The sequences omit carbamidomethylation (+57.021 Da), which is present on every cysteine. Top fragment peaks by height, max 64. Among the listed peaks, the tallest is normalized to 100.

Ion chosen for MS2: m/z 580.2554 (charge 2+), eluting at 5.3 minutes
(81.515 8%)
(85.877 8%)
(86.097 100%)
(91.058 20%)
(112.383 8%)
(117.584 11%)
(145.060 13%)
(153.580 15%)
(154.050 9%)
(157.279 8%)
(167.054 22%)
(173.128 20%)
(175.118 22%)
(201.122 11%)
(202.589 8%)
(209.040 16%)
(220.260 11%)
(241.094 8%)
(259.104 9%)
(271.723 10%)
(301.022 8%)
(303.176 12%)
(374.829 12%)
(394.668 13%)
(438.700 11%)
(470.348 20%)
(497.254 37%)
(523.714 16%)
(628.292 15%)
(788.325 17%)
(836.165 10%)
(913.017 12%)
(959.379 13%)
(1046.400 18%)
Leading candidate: ISGNCMGHQR
Assignment confidence: 0.99
Chemical formula: C44H74N18O15S2
Theoretical neutral mass: 1158.5022 Da
Mass error: -5.2 ppm
Matched intensity: 55%
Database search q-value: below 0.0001
Species: Nitrospira moscoviensis
Stretches of unproven order: G3-N4, G7-H8
Marked peaks: y1 at 175.12, y2 at 303.18, y4 at 497.25, y5 at 628.29, y6 at 788.33, y6 2+ at 394.67, y8 at 959.38, y9 2+ at 523.71, b2 at 201.12, a2 at 173.13, internal SG at 145.06, internal SGN-H2O at 241.09, internal SGN at 259.10, Imm-L/I at 86.10

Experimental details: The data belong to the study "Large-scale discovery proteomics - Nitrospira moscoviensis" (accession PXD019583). Sample from Nitrospira moscoviensis. Conditions of this sample: run type: fraction series; strain: M-1; genome: NZ_CP011801.1; material: cells; medium: NOB mineral salts medium with nitrite; setting: membrane bioreactor, steady state; extract: soluble protein fraction, high pH reversed-phase fractionated; fraction: high pH fraction 8. The proteins underwent trypsin digestion. The spectra were recorded on Q Exactive.